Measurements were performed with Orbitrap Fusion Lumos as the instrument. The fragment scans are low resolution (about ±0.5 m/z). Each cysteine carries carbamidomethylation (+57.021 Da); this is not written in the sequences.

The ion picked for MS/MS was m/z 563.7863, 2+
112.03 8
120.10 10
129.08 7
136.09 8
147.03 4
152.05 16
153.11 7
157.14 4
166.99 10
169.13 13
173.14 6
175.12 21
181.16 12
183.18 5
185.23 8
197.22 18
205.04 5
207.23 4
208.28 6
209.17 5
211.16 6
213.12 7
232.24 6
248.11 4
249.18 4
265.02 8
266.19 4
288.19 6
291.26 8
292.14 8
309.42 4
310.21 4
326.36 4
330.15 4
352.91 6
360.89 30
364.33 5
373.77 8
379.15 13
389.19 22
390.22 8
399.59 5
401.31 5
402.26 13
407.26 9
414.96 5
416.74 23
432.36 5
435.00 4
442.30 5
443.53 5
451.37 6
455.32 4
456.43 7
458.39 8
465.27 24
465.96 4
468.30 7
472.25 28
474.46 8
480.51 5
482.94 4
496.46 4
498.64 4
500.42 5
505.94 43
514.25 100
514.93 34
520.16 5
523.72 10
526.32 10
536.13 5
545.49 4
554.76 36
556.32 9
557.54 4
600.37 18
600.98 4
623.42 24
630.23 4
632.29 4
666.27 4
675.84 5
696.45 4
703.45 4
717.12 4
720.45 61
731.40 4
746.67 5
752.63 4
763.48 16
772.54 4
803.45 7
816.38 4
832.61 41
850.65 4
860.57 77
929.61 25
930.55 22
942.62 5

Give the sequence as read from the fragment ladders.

Precursor m/z = 563.7863, charge = 2+, neutral mass = 1125.558 Da.

y series, read from the C-terminus, beginning at water plus a proton (19.018):
y1 175.12: +156.10 = R
y2 288.19: +113.07 = L/I
y3 401.31: +113.12 = L/I
y4 472.25: +70.94 = A
y5 600.37: +128.12 = K/Q
y6 763.48: +163.11 = Y
Gap from the last y ion to MH+: 363.09 = an open gap

From these steps alone: {363.09}Y(K/Q)ALLR. Leu and Ile weigh the same, so both are written L.

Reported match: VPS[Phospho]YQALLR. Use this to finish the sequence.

363.09 = VPS[Phospho] (calculated 363.120)
Peptide mass: 1125.558 Da (calculated).

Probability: 99%
Interpreted peaks:
175.12 → y1
288.19 → y2
401.31 → y3
472.25 → y4
600.37 → y5
763.48 → y6
197.22 → b2
157.14 → y1-H2O
455.32 → y4-NH3
832.61 → y7-H3PO4
416.74 → y7-H3PO4++
929.61 → y8-H3PO4
169.13 → a2
514.93 → p-H3PO4++
554.76 → p-H2O++
136.09 → Imm-Y